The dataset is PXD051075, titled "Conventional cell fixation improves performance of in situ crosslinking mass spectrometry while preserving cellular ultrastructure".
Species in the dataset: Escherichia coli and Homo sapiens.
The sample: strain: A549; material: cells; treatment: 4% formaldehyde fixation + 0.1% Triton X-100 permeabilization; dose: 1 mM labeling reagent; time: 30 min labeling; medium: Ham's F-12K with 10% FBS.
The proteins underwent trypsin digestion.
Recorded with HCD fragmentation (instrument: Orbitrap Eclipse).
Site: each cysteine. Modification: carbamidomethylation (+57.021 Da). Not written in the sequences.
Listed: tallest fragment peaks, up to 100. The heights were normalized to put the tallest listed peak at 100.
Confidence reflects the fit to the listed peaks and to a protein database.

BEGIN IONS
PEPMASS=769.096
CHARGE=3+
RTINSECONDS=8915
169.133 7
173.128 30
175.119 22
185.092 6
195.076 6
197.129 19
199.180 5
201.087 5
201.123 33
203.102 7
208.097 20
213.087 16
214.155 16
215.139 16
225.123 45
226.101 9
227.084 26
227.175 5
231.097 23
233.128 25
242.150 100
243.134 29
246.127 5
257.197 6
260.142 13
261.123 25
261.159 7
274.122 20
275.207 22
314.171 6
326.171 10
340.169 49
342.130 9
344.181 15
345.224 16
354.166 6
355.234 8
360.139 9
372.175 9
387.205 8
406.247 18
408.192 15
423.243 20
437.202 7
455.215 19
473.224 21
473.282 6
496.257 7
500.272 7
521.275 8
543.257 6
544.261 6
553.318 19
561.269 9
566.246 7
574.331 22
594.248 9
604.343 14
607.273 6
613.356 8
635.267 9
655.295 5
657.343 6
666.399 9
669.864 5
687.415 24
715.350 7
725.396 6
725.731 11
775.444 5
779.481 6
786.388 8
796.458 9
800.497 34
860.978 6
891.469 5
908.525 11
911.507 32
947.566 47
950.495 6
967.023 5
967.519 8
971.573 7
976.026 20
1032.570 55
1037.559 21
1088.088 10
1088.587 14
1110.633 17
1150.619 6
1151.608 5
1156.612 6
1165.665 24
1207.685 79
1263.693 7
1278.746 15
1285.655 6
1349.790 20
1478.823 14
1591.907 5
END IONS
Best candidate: LQLETEIEALKEELLFMKK [very strong]
Modifications: none
Molecular formula: C105H177N23O32S
Calculated mass: 2304.2651 Da
Explained intensity: 41%
Bonds covered: 16 of 18
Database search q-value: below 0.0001
Source protein: Keratin, type I cytoskeletal 18 (KRT18, P05783)
Protein positions: 197-215
Taxon: Homo sapiens
Matched peaks: 214.155 a2 | 225.123 b2-NH3 | 242.150 b2 | 257.197 y2-H2O | 275.207 y2 | 314.171 internal IEA | 326.171 internal LET-H2O | 342.130 internal ETE-H2O | 344.181 internal LET | 354.166 internal EIE-H2O | 355.234 b3 | 360.139 internal ETE | 372.175 internal EIE | 406.247 y3 | 473.224 internal LETE | 500.272 internal LKEE | 553.318 y4 | 574.331 y9-H2O^2 | 666.399 y5 | 779.481 y6 | 796.458 y13^2 | 860.978 y14^2 | 908.525 y7 | 911.507 y15^2 | 967.023 y16-H2O^2 | 967.519 y16-NH3^2 | 976.026 y16^2 | 1032.570 y17^2 | 1037.559 y8 | 1088.088 y18-NH3^2 | 1088.587 y18-NH3^2 iso1 | 1165.665 y9 | 1278.746 y10 | 1349.790 y11 | 1478.823 y12 | 1591.907 y13